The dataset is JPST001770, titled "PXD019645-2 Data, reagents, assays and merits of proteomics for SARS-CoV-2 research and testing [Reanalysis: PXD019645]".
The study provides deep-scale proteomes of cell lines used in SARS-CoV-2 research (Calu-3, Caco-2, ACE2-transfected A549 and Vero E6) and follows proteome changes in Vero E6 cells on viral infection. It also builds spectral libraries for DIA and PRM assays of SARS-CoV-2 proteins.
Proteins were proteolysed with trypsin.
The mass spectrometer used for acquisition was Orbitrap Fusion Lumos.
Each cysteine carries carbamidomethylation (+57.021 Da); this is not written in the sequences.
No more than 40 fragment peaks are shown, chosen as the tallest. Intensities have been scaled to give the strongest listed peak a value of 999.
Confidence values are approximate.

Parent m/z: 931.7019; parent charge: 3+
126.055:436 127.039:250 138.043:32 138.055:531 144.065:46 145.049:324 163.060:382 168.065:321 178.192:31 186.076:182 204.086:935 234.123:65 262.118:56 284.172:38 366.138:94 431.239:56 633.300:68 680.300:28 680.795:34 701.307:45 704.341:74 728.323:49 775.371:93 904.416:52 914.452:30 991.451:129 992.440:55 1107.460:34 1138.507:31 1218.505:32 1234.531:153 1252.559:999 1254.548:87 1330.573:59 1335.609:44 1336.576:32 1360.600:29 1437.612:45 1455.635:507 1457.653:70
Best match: N(+1540.53)FSEAASDFHK
ID confidence: probable
Modifications: an N-glycan of composition HexNAc2Hex7 on N1 | Chemical formula: C113H173N17O64 | Bonds covered: 8 of 10 | Precursor neutral mass: 2792.084 Da | Order taken from the database: S7-D8, H10-K11
Fragment annotation: 138.055 [HexNAc fragment], 144.065 [HexNAc fragment], 168.065 [HexNAc-2H2O], 186.076 [HexNAc-H2O], 204.086 [HexNAc], 234.123 [a2], 262.118 [b2], 284.172 [y2], 366.138 [HexHexNAc], 431.239 [y3], 633.300 [y5], 704.341 [y6], 728.323 [Y1++], 775.371 [y7], 904.416 [y8], 991.451 [y9], 1138.507 [y10], 1252.559 [Y0], 1455.635 [Y1]